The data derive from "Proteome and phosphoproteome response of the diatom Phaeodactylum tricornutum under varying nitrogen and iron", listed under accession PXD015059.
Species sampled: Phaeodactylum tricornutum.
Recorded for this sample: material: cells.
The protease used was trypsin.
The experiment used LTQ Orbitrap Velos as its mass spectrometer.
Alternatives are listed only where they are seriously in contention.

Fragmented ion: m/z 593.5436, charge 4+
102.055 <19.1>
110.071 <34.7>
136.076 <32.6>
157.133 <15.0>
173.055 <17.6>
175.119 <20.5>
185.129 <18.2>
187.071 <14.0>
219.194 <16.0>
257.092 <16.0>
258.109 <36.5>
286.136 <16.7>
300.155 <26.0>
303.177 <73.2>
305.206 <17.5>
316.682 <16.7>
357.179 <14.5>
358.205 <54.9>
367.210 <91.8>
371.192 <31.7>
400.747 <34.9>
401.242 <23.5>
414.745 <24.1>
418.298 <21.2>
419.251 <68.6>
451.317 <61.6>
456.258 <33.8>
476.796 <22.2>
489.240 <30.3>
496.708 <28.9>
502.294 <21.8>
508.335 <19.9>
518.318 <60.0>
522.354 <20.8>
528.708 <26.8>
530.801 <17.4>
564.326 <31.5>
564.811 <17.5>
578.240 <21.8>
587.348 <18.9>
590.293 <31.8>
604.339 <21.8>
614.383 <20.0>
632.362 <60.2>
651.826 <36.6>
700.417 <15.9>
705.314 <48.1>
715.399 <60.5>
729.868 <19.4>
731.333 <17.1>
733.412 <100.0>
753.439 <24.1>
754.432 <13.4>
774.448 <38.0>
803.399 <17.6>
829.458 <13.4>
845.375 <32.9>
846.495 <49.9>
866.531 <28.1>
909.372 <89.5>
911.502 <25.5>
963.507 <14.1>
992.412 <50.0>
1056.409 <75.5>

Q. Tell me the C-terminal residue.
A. It is arginine (R).

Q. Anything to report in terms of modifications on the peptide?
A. Yes, modified as follows: an iTRAQ 8-plex tag on the N-terminus, oxidation on M11 and oxidation on M13.

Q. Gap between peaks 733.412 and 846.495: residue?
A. Between the peaks lies a gap of 113.083, matching leucine or isoleucine (L/I), for which the residue mass is 113.084.

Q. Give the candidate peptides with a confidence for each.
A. (itraq8)-NVNTILADAVM(ox)GM(ox)DTADQR
Confidence: 0.99

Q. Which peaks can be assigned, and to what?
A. y(1) (175.119), y(2) (303.177), y(4) (489.240), y(5) (590.293), y(6) (705.314), y(8) (909.372), y(9) (1056.409), y(9)^2 (528.708), y(10)^2 (578.240), b(1) (419.251), b(2) (518.318), b(3) (632.362), b(4) (733.412), b(5) (846.495), y(8)-CH4SO (845.375), y(9)-CH4SO (992.412), y(9)-CH4SO^2 (496.708), b(4)-H2O (715.399), b(5)-NH3 (829.458), int ADA (258.109), int LAD (300.155), int LADA (371.192)

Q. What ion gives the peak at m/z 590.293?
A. The identity of the m/z 590.293 peak is y(5): the last 5 residues (TADQR), charge 1+.